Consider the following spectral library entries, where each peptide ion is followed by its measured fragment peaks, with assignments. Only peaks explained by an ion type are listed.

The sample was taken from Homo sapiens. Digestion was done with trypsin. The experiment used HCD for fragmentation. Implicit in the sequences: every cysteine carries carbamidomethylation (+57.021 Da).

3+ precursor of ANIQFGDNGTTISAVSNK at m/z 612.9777
```text
> 129.103 3 "y1-H2O",
> 147.113 3 "y1",
> 169.061 3 "b2-NH3",
> 186.088 48 "b2",
> 187.145 8 "int(TI-CO)",
> 215.140 3 "int(TI)",
> 242.151 10 "int(IQ)",
> 261.157 7 "y2",
> 271.177 4 "a3",
> 299.173 26 "b3",
> 348.189 24 "y3",
> 359.710 4 "y7^2",
> 410.203 3 "b4-NH3",
> 427.230 16 "b4",
> 447.257 17 "y4",
> 518.295 24 "y5",
> 557.277 8 "b5-NH3",
> 574.298 10 "b5",
> 595.295 3 "y12-NH3^2",
> 605.328 100 "y6",
> 623.312 8 "y13-H2O^2",
> 696.841 12 "y14-H2O^2",
> 697.346 13 "y14-NH3^2",
> 705.857 8 "y14^2",
> 718.414 34 "y7",
> 760.873 11 "y15-H2O^2",
> 817.418 4 "y16-H2O^2",
> 819.462 36 "y8",
> 917.420 8 "b9",
> 1000.456 4 "b10-H2O",
> 1101.509 14 "b11-H2O",
> 1102.492 8 "b11-NH3",
> 1119.498 3 "b11"
```
Certainty: very strong

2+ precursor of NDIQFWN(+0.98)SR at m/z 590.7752
```text
> 101.071 4 "imm. Q",
> 120.081 12 "imm. F",
> 158.093 5 "y1-NH3",
> 159.092 5 "imm. W",
> 175.120 16 "y1",
> 201.124 7 "int(DI-CO)",
> 202.083 13 "a2",
> 212.067 3 "b2-H2O",
> 213.052 3 "b2-NH3",
> 229.117 2 "int(DI)",
> 230.078 49 "b2",
> 242.151 6 "int(IQ)",
> 245.125 2 "y2-NH3",
> 262.152 100 "y2",
> 315.169 3 "a3",
> 325.153 4 "b3-H2O",
> 326.134 4 "b3-NH3",
> 343.162 23 "b3",
> 359.168 2 "y3-H2O",
> 360.152 2 "y3-NH3",
> 377.181 16 "y3",
> 410.691 3 "y6-H2O^2",
> 563.259 16 "y4",
> 710.326 21 "y5",
> 820.380 3 "y6-H2O",
> 821.361 7 "y6-NH3",
> 838.388 20 "y6",
> 951.470 6 "y7"
```
Certainty: very strong

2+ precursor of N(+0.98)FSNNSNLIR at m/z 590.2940
```text
> 120.081 29 "imm. F",
> 175.119 24 "y1",
> 202.083 6 "int(SN)",
> 235.108 100 "a2",
> 245.093 3 "b2-H2O",
> 263.103 22 "b2",
> 271.177 1 "y2-NH3",
> 288.204 15 "y2",
> 316.125 2 "int(SNN)",
> 332.125 5 "b3-H2O",
> 350.134 4 "b3",
> 401.288 15 "y3",
> 446.169 2 "b4-H2O",
> 450.240 1 "y8-H2O^2",
> 450.732 4 "y8-NH3^2",
> 498.305 2 "y4-NH3",
> 515.332 12 "y4",
> 602.364 24 "y5",
> 699.385 5 "y6-NH3",
> 716.406 27 "y6",
> 813.424 7 "y7-NH3",
> 830.450 24 "y7",
> 899.470 3 "y8-H2O",
> 900.456 18 "y8-NH3",
> 917.482 66 "y8"
```
Certainty: very strong